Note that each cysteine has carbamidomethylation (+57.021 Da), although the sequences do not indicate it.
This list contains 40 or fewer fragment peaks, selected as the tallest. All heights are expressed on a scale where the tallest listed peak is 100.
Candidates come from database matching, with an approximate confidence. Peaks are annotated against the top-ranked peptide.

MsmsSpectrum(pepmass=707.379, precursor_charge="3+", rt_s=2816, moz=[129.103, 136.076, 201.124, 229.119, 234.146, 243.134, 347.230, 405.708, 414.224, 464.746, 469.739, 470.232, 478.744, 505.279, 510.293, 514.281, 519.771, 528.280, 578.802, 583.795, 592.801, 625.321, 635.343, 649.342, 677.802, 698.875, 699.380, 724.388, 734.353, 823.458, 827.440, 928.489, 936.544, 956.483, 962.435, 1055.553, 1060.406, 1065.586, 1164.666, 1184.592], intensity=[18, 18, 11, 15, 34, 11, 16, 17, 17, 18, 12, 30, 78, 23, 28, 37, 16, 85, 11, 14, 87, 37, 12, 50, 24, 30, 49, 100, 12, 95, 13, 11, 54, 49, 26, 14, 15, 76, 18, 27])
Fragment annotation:
y1-H2O: 129.10
Y immonium: 136.08
internal-IS: 201.12
internal-EV: 229.12
y2: 234.15
internal-EL: 243.13
y3: 347.23
b7-NH3++: 405.71
b7++: 414.22
b8-H2O++: 469.74
b8-NH3++: 470.23
b8++: 478.74
y4: 510.29
b9-NH3++: 519.77
b9++: 528.28
b10-H2O++: 583.80
b10++: 592.80
y5: 625.32
b11++: 649.34
b12++: 698.88
b6: 699.38
y6: 724.39
y7: 823.46
b7: 827.44
a8: 928.49
y8: 936.54
b8: 956.48
b9: 1055.55
y9: 1065.59
b10: 1184.59
Suggested sequence: KLRGEDQEVELVVDYISK
Match probability: 99%
Modified residues: none | Formula: C93H154N24O32 | Intensity explained: 85% | Order not fixed by the main ion series: K1-D6, S17-K18

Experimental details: Organism of origin: Homo sapiens. The peptides result from digestion with trypsin. Tandem mass spectra were obtained by HCD.